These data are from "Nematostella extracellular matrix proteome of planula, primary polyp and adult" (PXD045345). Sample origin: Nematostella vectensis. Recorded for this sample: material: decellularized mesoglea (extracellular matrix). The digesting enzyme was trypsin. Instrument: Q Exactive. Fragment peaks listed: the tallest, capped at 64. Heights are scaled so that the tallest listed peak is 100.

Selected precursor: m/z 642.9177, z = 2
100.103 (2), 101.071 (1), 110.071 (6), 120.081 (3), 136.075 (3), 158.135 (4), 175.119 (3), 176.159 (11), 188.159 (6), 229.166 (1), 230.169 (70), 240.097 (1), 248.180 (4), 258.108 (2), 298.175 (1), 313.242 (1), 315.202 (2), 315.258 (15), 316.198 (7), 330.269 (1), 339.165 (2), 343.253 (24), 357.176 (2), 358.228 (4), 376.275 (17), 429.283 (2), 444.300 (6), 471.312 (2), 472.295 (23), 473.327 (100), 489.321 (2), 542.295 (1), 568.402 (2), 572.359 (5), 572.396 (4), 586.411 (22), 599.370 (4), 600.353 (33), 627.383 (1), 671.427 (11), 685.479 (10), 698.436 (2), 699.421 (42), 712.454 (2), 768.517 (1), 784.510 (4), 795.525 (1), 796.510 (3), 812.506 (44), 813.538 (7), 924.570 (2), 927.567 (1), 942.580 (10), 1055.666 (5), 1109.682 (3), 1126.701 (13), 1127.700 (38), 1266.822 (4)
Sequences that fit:
#1 (+229.16)-LEQVLPK(+229.16) (prob. 0.99)
PTMs: a TMT 6/10/11-plex tag on the N-terminus and a TMT 6/10/11-plex tag on K7 | Formula: C54[13C]8H107N11[15N]2O15 | Monoisotopic mass: 1283.8219 Da | Intensity explained: 76% | Bonds covered: 6 of 6 | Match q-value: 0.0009 | Order not shown by the fragments: none
Peak annotations:
y2: 473.327
tag ion: 230.169
b5: 812.506
b4: 699.421
b3: 600.353
b1: 343.253
b2: 472.295
y3: 586.411
y1: 376.275
a1: 315.258
a4: 671.427
y6: 942.580
y4: 685.479
y5: 813.538
a2: 444.300
a3: 572.359
a5: 784.510
y5-NH3: 796.510
internal-EQV: 357.176
internal-EQ: 258.108
internal-EQV-H2O: 339.165
y6-H2O: 924.570
y3-H2O: 568.402
Imm-Q: 101.071
internal-EQ-H2O: 240.097